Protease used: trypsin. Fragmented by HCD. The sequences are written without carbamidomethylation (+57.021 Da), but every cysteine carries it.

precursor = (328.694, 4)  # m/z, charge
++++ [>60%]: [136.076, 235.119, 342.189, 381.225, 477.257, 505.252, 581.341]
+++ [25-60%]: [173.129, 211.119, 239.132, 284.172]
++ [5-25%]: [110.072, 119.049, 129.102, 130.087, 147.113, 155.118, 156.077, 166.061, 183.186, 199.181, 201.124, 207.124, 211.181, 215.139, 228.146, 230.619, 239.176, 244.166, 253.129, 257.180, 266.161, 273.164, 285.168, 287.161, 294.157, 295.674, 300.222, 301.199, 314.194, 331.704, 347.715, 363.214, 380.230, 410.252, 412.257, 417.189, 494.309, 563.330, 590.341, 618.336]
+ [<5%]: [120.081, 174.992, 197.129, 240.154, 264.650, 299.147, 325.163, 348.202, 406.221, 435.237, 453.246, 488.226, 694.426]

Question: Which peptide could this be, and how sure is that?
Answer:
1) ARNYLLSLPHK [near certain, 99%]

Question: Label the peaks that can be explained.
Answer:
y(1)+ 147.113
y(2)+ 284.172
y(3)+ 381.225
y(4)+ 494.309
y(5)+ 581.341
y(6)+ 694.426
y(6)++ 347.715
b(2)+ 228.146
b(3)+ 342.189
b(4)+ 505.252
b(4)++ 253.129
b(5)+ 618.336
y(1)-H2O+ 129.102
y(1)-NH3+ 130.087
y(2)-H2O+ 266.161
y(3)-H2O+ 363.214
y(5)-H2O+ 563.330
b(2)-NH3+ 211.119
b(3)-NH3+ 325.163
b(4)-NH3+ 488.226
a(3)+ 314.194
a(4)+ 477.257
a(5)+ 590.341
int LS-CO 173.129
int LS 201.124
int PH-CO 207.124
int PH 235.119
int LPH 348.202
int SLPH 435.237
imm(H) 110.072
imm(Y) 136.076

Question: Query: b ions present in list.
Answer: b2, b3, b4 and b5.